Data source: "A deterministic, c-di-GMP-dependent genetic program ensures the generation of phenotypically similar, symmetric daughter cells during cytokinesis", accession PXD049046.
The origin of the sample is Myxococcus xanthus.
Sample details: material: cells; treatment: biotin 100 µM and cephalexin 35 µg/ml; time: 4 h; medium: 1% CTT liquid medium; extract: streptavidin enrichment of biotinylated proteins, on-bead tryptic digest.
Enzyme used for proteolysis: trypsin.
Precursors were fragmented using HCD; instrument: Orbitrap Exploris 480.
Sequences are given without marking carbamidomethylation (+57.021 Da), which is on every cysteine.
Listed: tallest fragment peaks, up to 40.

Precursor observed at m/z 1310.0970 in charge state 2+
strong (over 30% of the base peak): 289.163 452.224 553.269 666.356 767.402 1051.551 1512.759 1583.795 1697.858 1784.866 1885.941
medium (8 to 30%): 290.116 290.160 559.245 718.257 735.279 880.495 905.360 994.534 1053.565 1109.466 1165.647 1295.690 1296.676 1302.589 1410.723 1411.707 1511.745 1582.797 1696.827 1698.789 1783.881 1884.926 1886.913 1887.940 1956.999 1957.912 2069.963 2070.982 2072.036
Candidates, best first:
1. MSAMENATSNATDMIGNLTLTYNR [99%]
Mods: none
Elemental formula: C106H175N31O40S3
Calculated monoisotopic mass: 2618.1775 Da
Precursor error: +0.8 ppm
Share of listed intensity explained: 64%
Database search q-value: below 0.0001
From protein: ATP synthase gamma chain (atpG, Q1CX34)
Measured neutral mass: 2618.179 Da
Ion assignments: y9 (1051.55); y4 (553.27); y17 iso1 (1885.94); y6 (767.40); y5 (666.36); y14 iso1 (1583.80); y3 (452.22); y2 (289.16); y11 (1295.69); y19 iso1 (2070.98); y17 (1884.93); y16 (1783.88); y13 (1511.75); b7 (735.28); y15 (1696.83); y14 (1582.80); y12 (1410.72); y7 (880.50); b3 (290.12); y19 (2069.96); b7-NH3 (718.26); y8 (994.53); b9-H2O (905.36)